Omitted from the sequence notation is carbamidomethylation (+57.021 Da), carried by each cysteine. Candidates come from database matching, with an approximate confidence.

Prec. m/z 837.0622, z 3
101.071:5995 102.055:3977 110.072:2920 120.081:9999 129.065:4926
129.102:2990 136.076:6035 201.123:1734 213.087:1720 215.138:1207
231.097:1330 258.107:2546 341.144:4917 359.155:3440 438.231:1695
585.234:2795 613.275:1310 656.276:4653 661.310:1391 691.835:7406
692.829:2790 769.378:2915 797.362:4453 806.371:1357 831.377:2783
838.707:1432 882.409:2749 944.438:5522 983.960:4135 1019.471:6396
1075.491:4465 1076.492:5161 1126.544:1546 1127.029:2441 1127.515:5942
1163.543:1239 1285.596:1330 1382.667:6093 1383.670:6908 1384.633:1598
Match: GAETIAGFHQDPPLMFTEEYQK
Reliability: 0.99
Modified residues: none; Formula: C113H165N27O36S; Calculated mass: 2508.1631 Da; Explained intensity: 81%; Protein match: Beta-glucuronidase (GUSB, P08236); Residues: 542-563; Species: Homo sapiens; Neutral mass: 2508.165 Da
Peak labels: a2 = 101.071, E immonium = 102.055, H immonium = 110.072, F immonium = 120.081, b2 = 129.065, y1-H2O = 129.102, Y immonium = 136.076, int(DP) = 213.087, int(TI) = 215.138, int(ET) = 231.097, b3 = 258.107, b4-H2O = 341.144, b4 = 359.155, y3 = 438.231, b13(2+) = 661.310, y11(2+) = 691.835, y6 = 797.362, p-NH3(3+) = 831.377, y7 = 944.438, y16(2+) = 983.960, y17(2+) = 1019.471, y8 = 1075.491, y8 iso1 = 1076.492, y19(2+) = 1126.544, b11 = 1127.515, y10 = 1285.596, y11 = 1382.667, y11 iso1 = 1383.670

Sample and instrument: Sample species: Homo sapiens. Conditions of this sample: material: FFPE prostate tissue; method: super-SILAC spike-in, SAX fractionation, Q Exactive. Frag. method: HCD.